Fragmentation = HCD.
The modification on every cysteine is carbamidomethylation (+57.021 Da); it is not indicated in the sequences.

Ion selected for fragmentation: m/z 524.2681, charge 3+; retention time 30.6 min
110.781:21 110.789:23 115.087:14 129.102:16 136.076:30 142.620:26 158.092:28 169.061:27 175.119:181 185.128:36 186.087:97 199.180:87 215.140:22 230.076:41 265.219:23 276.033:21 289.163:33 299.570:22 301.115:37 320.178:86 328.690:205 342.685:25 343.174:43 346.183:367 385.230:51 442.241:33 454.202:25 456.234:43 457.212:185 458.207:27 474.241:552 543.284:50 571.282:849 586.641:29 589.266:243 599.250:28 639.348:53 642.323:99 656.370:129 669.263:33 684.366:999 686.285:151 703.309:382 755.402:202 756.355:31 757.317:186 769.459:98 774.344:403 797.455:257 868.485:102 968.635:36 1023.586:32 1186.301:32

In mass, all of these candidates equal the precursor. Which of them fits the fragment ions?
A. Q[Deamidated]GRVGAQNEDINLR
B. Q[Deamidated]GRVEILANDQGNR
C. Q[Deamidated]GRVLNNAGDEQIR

B; Q[Deamidated]GRVEILANDQGNR.

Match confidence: very strong
Peak labels:
y1-17	158.092
b2-18	169.061
y1	175.119
int(LA)	185.128
int(AN)	186.087
int(ND)	230.076
y2	289.163
int(AND)	301.115
b6^2+	342.685
b3	343.174
y3	346.183
b4	442.241
y4-18	456.234
y4-17	457.212
y4	474.241
a5	543.284
b5	571.282
y5	589.266
a6	656.370
b6	684.366
y6-17	686.285
y6	703.309
y7-17	757.317
a7	769.459
y7	774.344
b7	797.455
b8	868.485